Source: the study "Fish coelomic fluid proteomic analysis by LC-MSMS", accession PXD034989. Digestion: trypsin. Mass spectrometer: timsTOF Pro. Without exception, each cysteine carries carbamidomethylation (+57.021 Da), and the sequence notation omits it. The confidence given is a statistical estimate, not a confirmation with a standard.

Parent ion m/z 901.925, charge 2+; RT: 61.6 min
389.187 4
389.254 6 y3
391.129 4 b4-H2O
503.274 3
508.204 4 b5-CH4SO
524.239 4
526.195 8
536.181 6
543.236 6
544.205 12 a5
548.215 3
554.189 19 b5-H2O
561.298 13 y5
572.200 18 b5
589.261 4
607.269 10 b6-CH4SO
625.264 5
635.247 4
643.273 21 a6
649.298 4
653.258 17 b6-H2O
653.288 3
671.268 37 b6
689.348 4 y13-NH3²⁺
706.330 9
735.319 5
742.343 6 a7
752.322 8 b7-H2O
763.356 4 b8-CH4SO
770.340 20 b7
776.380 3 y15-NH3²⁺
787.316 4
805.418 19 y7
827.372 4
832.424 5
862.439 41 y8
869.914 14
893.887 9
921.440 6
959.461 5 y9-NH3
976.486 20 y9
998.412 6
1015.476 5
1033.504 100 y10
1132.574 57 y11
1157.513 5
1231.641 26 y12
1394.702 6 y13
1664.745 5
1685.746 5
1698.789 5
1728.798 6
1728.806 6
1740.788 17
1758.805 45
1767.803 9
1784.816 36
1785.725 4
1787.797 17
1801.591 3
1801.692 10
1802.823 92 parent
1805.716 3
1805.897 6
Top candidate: M(ox)SSSYVVGNGPFGDITR
Confidence: 99%
PTMs: oxidation on M1 | Molecular formula: C77H119N21O27S | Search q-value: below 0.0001 | Measured neutral mass: 1801.835 Da